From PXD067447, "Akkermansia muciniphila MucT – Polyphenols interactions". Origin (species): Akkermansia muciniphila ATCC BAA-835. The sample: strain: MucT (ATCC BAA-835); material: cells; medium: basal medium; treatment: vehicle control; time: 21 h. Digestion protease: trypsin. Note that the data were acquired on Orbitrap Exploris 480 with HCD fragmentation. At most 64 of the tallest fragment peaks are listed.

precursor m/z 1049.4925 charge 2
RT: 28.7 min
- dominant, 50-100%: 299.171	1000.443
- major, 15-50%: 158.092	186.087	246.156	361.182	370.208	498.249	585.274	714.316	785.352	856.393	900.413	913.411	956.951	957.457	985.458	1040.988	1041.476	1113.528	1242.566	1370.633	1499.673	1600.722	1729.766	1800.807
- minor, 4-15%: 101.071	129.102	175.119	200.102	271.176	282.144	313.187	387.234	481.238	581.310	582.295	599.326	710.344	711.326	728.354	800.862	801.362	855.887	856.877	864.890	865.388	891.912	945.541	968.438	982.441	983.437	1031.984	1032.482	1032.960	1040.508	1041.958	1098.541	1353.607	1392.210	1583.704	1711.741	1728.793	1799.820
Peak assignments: 175.12 [y1] | 246.16 [y2] | 361.18 [y3] | 585.27 [y5] | 714.32 [y6] | 785.35 [y7] | 913.41 [y8] | 1000.44 [y9] | 1113.53 [y10] | 1242.57 [y11] | 1370.63 [y12] | 1499.67 [y13] | 800.86 [y14^2+] | 864.89 [y15^2+] | 1799.82 [y16] | 900.41 [y16^2+] | 956.95 [y17^2+] | 186.09 [b2] | 299.17 [b3] | 370.21 [b4] | 728.35 [b7] | 985.46 [b9] | 1098.54 [b10] | 982.44 [y9-18] | 1353.61 [y12-17] | 1711.74 [y15-17] | 855.89 [y15-18^2+] | 282.14 [b3-17] | 481.24 [b5-17] | 581.31 [b6-18] | 710.34 [b7-18] | 711.33 [b7-17] | 968.44 [b9-17] | 1583.70 [b15-17] | 158.09 [a2] | 271.18 [a3] | 957.46 [a9] | 1040.99 [prec-17^2+] | 200.10 [internal AQ] | 313.19 [internal LAQ] | 101.07 [imm(Q)] | 801.36 [y14^2+ M+1] | 865.39 [y15^2+ M+1]
Likeliest peptide: NALAQTEQEISQAESHDAR
Posterior probability: 0.99
Modifications: none; Molecular formula: C84H136N28O35; Mass error: -0.9 ppm; Explained intensity: 76%; Bond coverage: 16 of 18; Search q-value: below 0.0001; Protein: Lipoprotein (Amuc_1486, B2UL35); Precursor neutral mass: 2096.970 Da; Order not fixed by the main ion series: N1-A2, S15-H16